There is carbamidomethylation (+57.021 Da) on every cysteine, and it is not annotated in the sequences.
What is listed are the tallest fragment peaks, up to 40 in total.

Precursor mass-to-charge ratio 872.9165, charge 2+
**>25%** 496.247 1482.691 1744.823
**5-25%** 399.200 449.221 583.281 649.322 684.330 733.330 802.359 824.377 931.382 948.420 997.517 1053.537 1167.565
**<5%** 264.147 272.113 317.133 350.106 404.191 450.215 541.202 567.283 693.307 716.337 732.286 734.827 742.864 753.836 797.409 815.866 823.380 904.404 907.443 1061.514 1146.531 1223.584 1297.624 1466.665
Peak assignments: 399.20: y(3) | 449.22: b(3) | 496.25: y(4) | 583.28: y(5) | 684.33: y(6) | 732.29: b(6)-NH3 | 733.33: y(13)-NH3^2 | 797.41: y(7) | 802.36: b(7)-H2O | 823.38: y(14)^2 | 931.38: b(8)-NH3 | 948.42: b(8) | 1053.54: y(10) | 1061.51: b(9) | 1167.57: y(11) | 1466.67: b(13)-NH3 | 1482.69: y(13) | 1744.82: precursor
Suggested sequence: VYWENGAQITSPHDK [99%]
PTMs: none; Calculated mass: 1743.8216 Da; Share of listed intensity explained: 76%; Backbone bonds with an ion: 10 of 14; From protein: PGM2L1 protein (PGM2L1, A5PKH8); Protein positions: 186-200; Taxon: Bos taurus; Neutral mass: 1743.818 Da

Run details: This one is from Bos taurus. Sample details: strain: Holstein (donor dams); material: pooled embryos; setting: developed in vivo; time: blastocyst. The proteins underwent trypsin digestion. Note that the instrument was timsTOF Pro.